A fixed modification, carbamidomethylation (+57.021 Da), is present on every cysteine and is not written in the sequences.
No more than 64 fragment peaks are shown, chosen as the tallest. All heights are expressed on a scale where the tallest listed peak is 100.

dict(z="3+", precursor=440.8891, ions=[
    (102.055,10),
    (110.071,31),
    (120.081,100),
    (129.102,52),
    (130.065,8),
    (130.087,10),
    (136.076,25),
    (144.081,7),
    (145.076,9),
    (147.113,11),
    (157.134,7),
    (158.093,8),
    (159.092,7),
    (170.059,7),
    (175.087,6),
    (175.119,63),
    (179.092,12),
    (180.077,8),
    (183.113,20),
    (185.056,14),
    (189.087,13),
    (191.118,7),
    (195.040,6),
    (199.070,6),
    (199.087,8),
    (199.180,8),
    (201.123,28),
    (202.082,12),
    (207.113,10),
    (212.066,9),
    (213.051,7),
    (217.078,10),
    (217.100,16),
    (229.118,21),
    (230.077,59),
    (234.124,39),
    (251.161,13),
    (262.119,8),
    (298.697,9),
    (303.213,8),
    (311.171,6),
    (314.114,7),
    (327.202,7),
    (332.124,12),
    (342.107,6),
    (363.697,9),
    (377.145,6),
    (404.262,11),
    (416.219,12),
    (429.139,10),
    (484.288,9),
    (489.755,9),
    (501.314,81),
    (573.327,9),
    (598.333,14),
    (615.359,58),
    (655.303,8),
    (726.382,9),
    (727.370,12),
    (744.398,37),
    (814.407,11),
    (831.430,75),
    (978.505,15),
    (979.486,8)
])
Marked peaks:
* 175.119 = y1
* 303.213 = y2
* 404.262 = y3
* 501.314 = y4
* 251.161 = y4 2+
* 615.359 = y5
* 744.398 = y6
* 831.430 = y7
* 416.219 = y7 2+
* 978.505 = y8
* 489.755 = y8 2+
* 229.118 = b2
* 158.093 = y1-NH3
* 484.288 = y4-NH3
* 598.333 = y5-NH3
* 726.382 = y6-H2O
* 727.370 = y6-NH3
* 363.697 = y6-H2O 2+
* 814.407 = y7-NH3
* 201.123 = a2
* 202.082 = internal DN-CO
* 230.077 = internal DN
* 234.124 = internal NF-CO
* 262.119 = internal NF
* 327.202 = internal PTK
* 377.145 = internal DNF
* 102.055 = E immonium
* 120.081 = F immonium
Possible identities:
#1 IDNFSENPTKR [confident]
PTMs: none
Chemical formula: C56H89N17O20
Calculated monoisotopic mass: 1319.6470 Da
Precursor mass error: -1.1 ppm
Explained intensity: 65%
Protein match: Nucleolar protein 56 (NCU06943, Q7S0H3)
Taxon: Neurospora crassa
Order not shown by the fragments: I1-D2

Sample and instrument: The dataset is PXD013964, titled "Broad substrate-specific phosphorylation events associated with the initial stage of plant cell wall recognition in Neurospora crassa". This sample is of Neurospora crassa origin. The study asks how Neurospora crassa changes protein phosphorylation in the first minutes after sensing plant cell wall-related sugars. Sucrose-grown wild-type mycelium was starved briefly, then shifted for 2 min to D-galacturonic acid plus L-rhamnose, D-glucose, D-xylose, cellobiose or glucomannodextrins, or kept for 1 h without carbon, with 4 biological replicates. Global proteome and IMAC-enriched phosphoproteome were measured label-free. Sample conditions: strain: FGSC 2489; genotype: wild type; medium: Vogel's salts, pre-grown on 2% sucrose; treatment: glucomannodextrins; dose: 2 mM; time: 2 minute. Enzyme used for proteolysis: trypsin. Data acquired on Q Exactive.